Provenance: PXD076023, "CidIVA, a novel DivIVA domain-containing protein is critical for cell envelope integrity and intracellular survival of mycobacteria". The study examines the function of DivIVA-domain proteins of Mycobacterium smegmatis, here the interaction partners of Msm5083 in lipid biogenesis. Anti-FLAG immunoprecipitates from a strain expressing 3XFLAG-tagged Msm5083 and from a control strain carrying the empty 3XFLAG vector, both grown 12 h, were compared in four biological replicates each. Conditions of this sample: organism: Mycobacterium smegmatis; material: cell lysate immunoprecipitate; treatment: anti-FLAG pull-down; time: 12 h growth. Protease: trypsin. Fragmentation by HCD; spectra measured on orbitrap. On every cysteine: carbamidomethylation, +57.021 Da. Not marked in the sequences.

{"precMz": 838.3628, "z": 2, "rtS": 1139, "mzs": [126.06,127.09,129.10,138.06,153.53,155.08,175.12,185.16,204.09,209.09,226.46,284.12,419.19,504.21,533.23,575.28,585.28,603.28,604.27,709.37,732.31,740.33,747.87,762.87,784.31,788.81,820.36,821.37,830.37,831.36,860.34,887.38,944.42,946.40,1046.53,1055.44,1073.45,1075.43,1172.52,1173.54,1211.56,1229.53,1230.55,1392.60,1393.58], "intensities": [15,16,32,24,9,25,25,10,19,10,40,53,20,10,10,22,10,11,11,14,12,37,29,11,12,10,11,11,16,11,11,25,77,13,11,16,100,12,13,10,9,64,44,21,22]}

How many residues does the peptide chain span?
Length: 16 residues.

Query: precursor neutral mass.
1674.711 Da, from (m/z − 1.00728) × 2.

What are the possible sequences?
GPEYGVEGGPEANEDR [99%]

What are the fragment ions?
{"y1+": 175.12, "y3+": 419.19, "y4+": 533.23, "y5+": 604.27, "y7+": 830.37, "y8+": 887.38, "y9+": 944.42, "y10+": 1073.45, "y11+": 1172.52, "y12+": 1229.53, "y13+": 1392.60, "b2+": 155.08, "b3+": 284.12, "b5+": 504.21, "b6+": 603.28, "b7+": 732.31, "y10-H2O+": 1055.44, "b6-H2O+": 585.28, "a2+": 127.09, "a6+": 575.28}

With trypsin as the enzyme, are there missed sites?
The peptide contains none.